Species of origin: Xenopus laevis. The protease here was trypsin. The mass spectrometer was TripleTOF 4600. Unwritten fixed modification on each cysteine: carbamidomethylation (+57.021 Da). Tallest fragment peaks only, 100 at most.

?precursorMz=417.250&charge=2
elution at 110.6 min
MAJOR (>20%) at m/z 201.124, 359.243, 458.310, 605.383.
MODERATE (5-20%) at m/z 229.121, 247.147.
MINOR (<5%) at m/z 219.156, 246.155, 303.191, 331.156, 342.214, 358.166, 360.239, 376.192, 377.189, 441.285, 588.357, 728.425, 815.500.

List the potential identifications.
* DLFVLAR 0.99

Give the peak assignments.
246.155 (y2), 359.243 (y3), 458.310 (y4), 605.383 (y5), 303.191 (y5 2+), 229.121 (b2), 376.192 (b3), 342.214 (y3-NH3), 441.285 (y4-NH3), 588.357 (y5-NH3), 201.124 (a2), 247.147 (int. FV)

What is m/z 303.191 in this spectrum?
For m/z 303.191, the assignment is y5 2+: the last 5 residues (FVLAR), charge 2+.

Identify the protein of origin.
AAA+ ATPase domain-containing protein (XELAEV_18031826mg, A0A974HG12), residues 393 to 399.

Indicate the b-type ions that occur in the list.
b2 and b3.